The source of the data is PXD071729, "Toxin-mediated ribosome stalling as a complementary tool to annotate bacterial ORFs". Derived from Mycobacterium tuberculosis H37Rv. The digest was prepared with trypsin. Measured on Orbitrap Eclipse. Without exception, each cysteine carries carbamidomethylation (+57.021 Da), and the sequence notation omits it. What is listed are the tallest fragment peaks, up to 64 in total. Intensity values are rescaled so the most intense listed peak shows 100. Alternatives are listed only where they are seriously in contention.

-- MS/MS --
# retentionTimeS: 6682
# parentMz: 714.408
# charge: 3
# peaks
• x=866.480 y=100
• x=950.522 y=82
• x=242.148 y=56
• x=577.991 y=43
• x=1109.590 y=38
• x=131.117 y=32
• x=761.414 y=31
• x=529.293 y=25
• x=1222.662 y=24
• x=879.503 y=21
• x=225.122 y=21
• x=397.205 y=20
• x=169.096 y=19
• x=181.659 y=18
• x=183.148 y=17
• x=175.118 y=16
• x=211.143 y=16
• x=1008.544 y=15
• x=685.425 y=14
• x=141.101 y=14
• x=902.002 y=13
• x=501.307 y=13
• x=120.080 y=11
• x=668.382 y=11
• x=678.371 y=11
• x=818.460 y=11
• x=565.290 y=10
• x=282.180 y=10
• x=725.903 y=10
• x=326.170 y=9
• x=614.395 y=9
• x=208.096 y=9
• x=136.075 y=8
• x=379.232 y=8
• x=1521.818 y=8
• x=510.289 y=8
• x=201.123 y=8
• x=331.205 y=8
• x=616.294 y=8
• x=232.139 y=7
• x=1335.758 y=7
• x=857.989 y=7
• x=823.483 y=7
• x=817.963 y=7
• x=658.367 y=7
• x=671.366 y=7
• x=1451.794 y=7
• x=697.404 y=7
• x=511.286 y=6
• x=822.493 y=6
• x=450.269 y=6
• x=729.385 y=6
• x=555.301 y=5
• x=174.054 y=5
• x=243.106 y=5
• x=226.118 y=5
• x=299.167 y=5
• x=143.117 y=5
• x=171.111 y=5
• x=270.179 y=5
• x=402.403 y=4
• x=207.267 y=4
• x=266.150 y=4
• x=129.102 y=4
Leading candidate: LQPAPIADLLTEGHALGLVGR
Estimated confidence: 99%
Calculated monoisotopic mass: 2140.2004 Da; Species: Mycobacterium tuberculosis; Measured neutral mass: 2140.202 Da
Ions assigned: y17++ (866.480) | y19++ (950.522) | b2 (242.148) | y11 (1109.590) | y15++ (761.414) | y12 (1222.662) | y9 (879.503) | b2-NH3 (225.122) | internal-PIAD (397.205) | internal-PA (169.096) | internal-PI-CO (183.148) | y1 (175.118) | internal-PI (211.143) | y10 (1008.544) | y7 (685.425) | internal-PA-CO (141.101) | y18++ (902.002) | y5 (501.307) | y13++ (668.382) | y16++ iso1 (818.460) | internal-PAPIAD (565.290) | internal-API (282.180) | y14++ (725.903) | y6 (614.395) | internal-PAPI (379.232) | y15 (1521.818) | internal-PIADL (510.289) | y3 (331.205) | y2 (232.139) | y13 (1335.758) | y16++ (817.963) | y8 (822.493) | internal-PAPIA (450.269) | y11++ (555.301) | internal-QP (226.118) | internal-LG-CO (143.117) | internal-LG (171.111) | internal-GLV (270.179)